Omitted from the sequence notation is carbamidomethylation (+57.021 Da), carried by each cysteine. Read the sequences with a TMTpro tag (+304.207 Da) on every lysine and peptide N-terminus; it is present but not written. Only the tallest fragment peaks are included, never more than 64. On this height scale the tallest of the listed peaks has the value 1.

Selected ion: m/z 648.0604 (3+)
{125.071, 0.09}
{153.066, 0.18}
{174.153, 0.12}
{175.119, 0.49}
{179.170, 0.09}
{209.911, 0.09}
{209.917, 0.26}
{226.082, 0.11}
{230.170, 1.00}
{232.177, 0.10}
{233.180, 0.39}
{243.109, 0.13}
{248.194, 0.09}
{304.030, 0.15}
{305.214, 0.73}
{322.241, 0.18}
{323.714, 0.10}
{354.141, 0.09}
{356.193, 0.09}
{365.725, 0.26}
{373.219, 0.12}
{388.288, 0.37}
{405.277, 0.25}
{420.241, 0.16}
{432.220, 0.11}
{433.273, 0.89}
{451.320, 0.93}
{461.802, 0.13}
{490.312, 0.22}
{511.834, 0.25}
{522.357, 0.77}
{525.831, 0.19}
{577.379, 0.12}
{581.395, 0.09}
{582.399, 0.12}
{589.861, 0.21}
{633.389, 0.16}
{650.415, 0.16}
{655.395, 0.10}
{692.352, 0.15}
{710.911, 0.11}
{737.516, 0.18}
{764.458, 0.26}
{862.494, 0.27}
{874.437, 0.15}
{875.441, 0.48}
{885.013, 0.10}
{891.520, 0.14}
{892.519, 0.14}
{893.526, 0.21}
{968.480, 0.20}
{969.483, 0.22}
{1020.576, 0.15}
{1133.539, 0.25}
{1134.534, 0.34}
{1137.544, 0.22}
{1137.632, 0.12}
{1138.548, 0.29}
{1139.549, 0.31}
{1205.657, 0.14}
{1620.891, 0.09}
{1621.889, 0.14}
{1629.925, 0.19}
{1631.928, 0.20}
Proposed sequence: KGQGAQNQAK
Confidence in the match: 0.99
Modifications: only the fixed ones; Molecular formula: C65[13C]21H147N19[15N]6O24; Calculated monoisotopic mass: 1941.1577 Da; Error: +0.8 ppm; Intensity explained: 30%; Protein: Ribosome-binding protein 1 (Rrbp1, F1M853); Residues: 200-209; Residues the ladder does not order: G2-Q3
Assigned peaks:
{125.071, 0.09} (?)
{153.066, 0.18} (?)
{174.153, 0.12} (?)
{175.119, 0.49} (?)
{179.170, 0.09} (?)
{209.911, 0.09} (?)
{209.917, 0.26} (?)
{226.082, 0.11} (?)
{230.170, 1.00} (?)
{232.177, 0.10} (?)
{233.180, 0.39} (?)
{243.109, 0.13} (int(GQG))
{248.194, 0.09} (?)
{304.030, 0.15} (?)
{305.214, 0.73} (cleaved tag)
{322.241, 0.18} (?)
{323.714, 0.10} (?)
{354.141, 0.09} (?)
{356.193, 0.09} (?)
{365.725, 0.26} (?)
{373.219, 0.12} (?)
{388.288, 0.37} (?)
{405.277, 0.25} (?)
{420.241, 0.16} (?)
{432.220, 0.11} (?)
{433.273, 0.89} (?)
{451.320, 0.93} (y1)
{461.802, 0.13} (b3++)
{490.312, 0.22} (b4++)
{511.834, 0.25} (?)
{522.357, 0.77} (y2)
{525.831, 0.19} (b5++)
{577.379, 0.12} (?)
{581.395, 0.09} (?)
{582.399, 0.12} (?)
{589.861, 0.21} (b6++)
{633.389, 0.16} (y3-NH3)
{650.415, 0.16} (y3)
{655.395, 0.10} (?)
{692.352, 0.15} (?)
{710.911, 0.11} (b8++)
{737.516, 0.18} (b1)
{764.458, 0.26} (y4)
{862.494, 0.27} (?)
{874.437, 0.15} (?)
{875.441, 0.48} (?)
{885.013, 0.10} (?)
{891.520, 0.14} (?)
{892.519, 0.14} (y5)
{893.526, 0.21} (?)
{968.480, 0.20} (?)
{969.483, 0.22} (?)
{1020.576, 0.15} (y7)
{1133.539, 0.25} (?)
{1134.534, 0.34} (?)
{1137.544, 0.22} (?)
{1137.632, 0.12} (?)
{1138.548, 0.29} (?)
{1139.549, 0.31} (?)
{1205.657, 0.14} (y9)
{1620.891, 0.09} (?)
{1621.889, 0.14} (?)
{1629.925, 0.19} (?)
{1631.928, 0.20} (?)

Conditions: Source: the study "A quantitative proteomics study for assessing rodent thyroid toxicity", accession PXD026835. Sample from Rattus norvegicus. The proteins had been digested by trypsin. Instrument = Q Exactive HF; fragmentation = HCD.